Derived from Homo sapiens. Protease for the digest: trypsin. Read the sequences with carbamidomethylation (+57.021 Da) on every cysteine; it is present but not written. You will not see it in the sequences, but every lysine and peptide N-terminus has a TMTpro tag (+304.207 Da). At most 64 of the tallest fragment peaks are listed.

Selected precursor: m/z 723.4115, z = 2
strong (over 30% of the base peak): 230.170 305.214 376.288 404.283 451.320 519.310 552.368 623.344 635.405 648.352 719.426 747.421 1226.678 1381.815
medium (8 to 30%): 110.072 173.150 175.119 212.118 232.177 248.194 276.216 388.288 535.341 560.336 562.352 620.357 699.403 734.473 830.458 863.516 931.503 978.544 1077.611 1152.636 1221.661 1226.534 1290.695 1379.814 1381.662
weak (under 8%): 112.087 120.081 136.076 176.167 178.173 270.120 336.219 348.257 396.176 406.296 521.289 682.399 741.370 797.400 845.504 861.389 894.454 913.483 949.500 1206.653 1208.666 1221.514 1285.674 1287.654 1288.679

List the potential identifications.
VDEVM(ox)TK - 0.99

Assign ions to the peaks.
b3 at 648.35 | y1 at 451.32 | b2 at 519.31 | a4 at 719.43 | b1 at 404.28 | cleaved tag at 305.21 | b4 at 747.42 | y3-CH4SO at 635.41 | a1 at 376.29 | y2 at 552.37 | b5-CH4SO at 830.46 | y5-CH4SO at 863.52 | y6-CH4SO at 978.54 | y4-CH4SO at 734.47 | a3 at 620.36 | y2-NH3 at 535.34 | b6-CH4SO at 931.50 | y3 at 699.40 | b5 at 894.45

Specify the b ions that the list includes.
b1, b2, b3, b4 and b5.

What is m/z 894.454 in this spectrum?
For m/z 894.454, the assignment is b5: the first 5 residues (VDEVM), charge 1+.